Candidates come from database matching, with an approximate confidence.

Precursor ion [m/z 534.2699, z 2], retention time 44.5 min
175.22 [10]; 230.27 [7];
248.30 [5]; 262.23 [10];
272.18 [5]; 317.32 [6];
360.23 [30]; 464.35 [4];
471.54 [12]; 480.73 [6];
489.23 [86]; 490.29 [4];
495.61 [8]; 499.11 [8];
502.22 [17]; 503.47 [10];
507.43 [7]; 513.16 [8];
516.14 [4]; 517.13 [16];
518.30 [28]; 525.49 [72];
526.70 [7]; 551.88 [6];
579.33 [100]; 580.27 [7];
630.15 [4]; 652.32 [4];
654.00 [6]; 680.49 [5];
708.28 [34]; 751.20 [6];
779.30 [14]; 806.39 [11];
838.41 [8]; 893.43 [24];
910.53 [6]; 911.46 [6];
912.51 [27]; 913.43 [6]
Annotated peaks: 175.22 [y(1)], 360.23 [y(3)], 489.23 [y(4)], 317.32 [b(1)], 464.35 [b(2)], 579.33 [b(3)], 708.28 [b(4)], 779.30 [b(5)], 893.43 [b(6)], 272.18 [y(2)-NH3], 525.49 [prec-H2O++], 490.29 [y(4) isotope], 580.27 [b(3) isotope]
Proposed peptides:
- (+229.16)-SFDEANR: almost certain, 99%
Formula: C42[13C]4H71N12[15N]O16 | Calculated monoisotopic mass: 1066.5246 Da | Error: +0.6 ppm | Share of listed intensity explained: 61% | From protein: urocanate hydratase (PAPYR_5116, A0ABQ8UQS3) | Location: 358-364

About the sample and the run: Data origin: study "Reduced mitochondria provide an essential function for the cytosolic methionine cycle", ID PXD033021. Organism: Paratrimastix pyriformis. Proteins were proteolysed with trypsin. Fragmentation by CID; spectra measured on Orbitrap Fusion. Low-resolution MS/MS; allow 0.5 m/z on fragment masses.